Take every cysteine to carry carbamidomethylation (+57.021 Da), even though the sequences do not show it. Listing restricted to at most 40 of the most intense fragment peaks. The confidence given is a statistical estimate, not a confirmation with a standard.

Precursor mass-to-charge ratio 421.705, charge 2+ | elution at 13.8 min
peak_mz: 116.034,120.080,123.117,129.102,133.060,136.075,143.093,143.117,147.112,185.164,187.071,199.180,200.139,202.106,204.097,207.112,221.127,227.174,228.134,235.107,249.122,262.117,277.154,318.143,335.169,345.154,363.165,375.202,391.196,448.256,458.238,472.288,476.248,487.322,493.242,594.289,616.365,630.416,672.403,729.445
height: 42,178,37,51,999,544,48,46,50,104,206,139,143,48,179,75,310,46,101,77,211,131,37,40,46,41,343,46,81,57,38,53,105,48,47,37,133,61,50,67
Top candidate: TFNLYAN
Match confidence: probable
Alternative assignments: none
Matched intensity: 79%
Bonds covered: 5 of 6
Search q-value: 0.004
Protein match: Isocitrate dehydrogenase [NAD] regulatory subunit A, mitochondrial (idhA, Q55BI2)
Position in protein: 103-109
Taxon: Dictyostelium discoideum
Residues the ladder does not order: T1-F2
Identified fragments:
mz,ion
133.060,y(1)
204.097,y(2)
594.289,y(5)
249.122,b(2)
363.165,b(3)
476.248,b(4)
116.034,y(1)-NH3
187.071,y(2)-NH3
345.154,b(3)-H2O
458.238,b(4)-H2O
221.127,a(2)
335.169,a(3)
448.256,a(4)
200.139,int(NL-CO)
207.112,int(YA-CO)
228.134,int(NL)
235.107,int(YA)
262.117,int(FN)
277.154,int(LY)
375.202,int(FNL)
391.196,int(NLY)
120.080,imm. F
136.075,imm. Y

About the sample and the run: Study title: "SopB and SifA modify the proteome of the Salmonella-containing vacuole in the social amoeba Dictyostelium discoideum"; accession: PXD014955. The study covers Dictyostelium discoideum and Salmonella enterica subsp. enterica serovar Typhimurium str. 14028S. The sample: fraction: gel slice 7. The digesting enzyme was trypsin. Instrument: Q Exactive; fragmentation: HCD.